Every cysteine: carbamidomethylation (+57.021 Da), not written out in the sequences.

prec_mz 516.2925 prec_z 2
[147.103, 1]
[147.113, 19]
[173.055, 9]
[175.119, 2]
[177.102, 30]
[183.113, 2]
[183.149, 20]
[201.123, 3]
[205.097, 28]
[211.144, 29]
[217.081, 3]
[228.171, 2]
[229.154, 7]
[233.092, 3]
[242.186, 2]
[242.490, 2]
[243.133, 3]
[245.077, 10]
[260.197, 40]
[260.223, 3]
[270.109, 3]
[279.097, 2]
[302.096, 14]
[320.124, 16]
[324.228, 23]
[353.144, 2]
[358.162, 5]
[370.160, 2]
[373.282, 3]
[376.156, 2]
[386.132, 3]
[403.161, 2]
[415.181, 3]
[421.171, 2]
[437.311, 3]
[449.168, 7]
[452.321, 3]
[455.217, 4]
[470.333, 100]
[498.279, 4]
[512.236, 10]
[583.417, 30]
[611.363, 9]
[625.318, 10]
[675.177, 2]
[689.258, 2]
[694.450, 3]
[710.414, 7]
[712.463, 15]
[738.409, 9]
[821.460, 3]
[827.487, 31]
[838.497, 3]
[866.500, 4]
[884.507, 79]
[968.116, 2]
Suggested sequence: FGDELPILK
Probability: 99%
Alternative assignments: none found
PTMs: none | Molecular formula: C49H78N10O14 | Monoisotopic mass: 1030.5699 Da | Intensity explained: 84% | Cleavages seen: 8 of 8 | From protein: Putative esterase/lipase (Bd0737, Q6MPV3) | Residues: 81-89 | Taxon: Bdellovibrio bacteriovorus | Order not shown by the fragments: none
Peak identities: 147.113: y1 | 173.055: int GD | 177.102: a2 | 183.149: int LP-CO | 205.097: b2 | 211.144: int LP | 217.081: int DE-CO | 242.186: y2-H2O | 243.133: int EL | 245.077: int DE | 260.197: y2 | 302.096: int GDE | 320.124: b3 | 324.228: int LPI | 358.162: int DEL | 373.282: y3 | 415.181: int GDEL | 421.171: a4 | 437.311: int LPIL | 449.168: b4 | 452.321: y4-H2O | 455.217: int DELP | 470.333: y4 | 583.417: y5 | 694.450: y6-H2O | 712.463: y6 | 827.487: y7 | 866.500: y8-H2O | 884.507: y8

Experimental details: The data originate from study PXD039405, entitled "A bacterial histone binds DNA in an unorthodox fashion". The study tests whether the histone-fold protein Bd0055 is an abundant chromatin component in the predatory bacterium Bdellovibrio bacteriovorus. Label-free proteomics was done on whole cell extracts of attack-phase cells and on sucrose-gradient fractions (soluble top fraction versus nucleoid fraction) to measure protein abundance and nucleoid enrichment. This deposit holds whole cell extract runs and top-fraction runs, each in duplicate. Experimental condition: organism: Bdellovibrio bacteriovorus; material: cells; extract: whole cell extract; method: Q Exactive, HCD, 120 min gradient. enzyme=trypsin. Fragmentation was done with HCD.